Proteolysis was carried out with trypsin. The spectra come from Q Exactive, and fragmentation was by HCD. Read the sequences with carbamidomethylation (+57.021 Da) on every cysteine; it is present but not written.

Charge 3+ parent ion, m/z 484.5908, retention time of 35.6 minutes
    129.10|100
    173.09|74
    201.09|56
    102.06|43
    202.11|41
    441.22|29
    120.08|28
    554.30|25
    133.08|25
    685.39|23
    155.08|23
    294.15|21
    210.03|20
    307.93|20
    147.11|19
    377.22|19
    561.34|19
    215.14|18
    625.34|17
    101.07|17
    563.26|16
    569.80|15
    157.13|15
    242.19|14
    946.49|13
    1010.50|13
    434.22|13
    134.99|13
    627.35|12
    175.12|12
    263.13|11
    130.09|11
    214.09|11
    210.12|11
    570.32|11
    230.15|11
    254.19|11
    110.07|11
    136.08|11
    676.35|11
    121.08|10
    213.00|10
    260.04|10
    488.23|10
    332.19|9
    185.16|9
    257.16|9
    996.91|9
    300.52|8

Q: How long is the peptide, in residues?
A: It contains 12 residues.

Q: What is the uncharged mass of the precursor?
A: First m/z − 1.00728, then × 3: 1450.751 Da.

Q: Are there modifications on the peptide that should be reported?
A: Yes, the peptide carries oxidation on M11.

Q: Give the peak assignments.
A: {"y1": 147.11, "y2": 294.15, "y3": 441.22, "y4": 554.30, "y5": 625.34, "y8": 1010.50, "y9++": 569.80, "b2": 201.09, "b5": 570.32, "y1-H2O": 129.10, "y1-NH3": 130.09, "y2-CH4SO": 230.15, "y3-CH4SO": 377.22, "y5-CH4SO": 561.34, "y8-CH4SO": 946.49, "a2": 173.09, "int(ALF)": 332.19, "immonium Q": 101.07, "immonium E": 102.06, "immonium F": 120.08}

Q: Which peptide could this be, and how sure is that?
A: AELKQEQALFM(+15.99)K (confident)

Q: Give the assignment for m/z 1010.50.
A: m/z 1010.50 is assigned as y8, that is, the last 8 residues (QEQALFMK), charge 1+.

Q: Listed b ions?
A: b2 and b5.

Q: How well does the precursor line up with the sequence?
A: Error +1.1 ppm vs. calculated m/z 484.5903.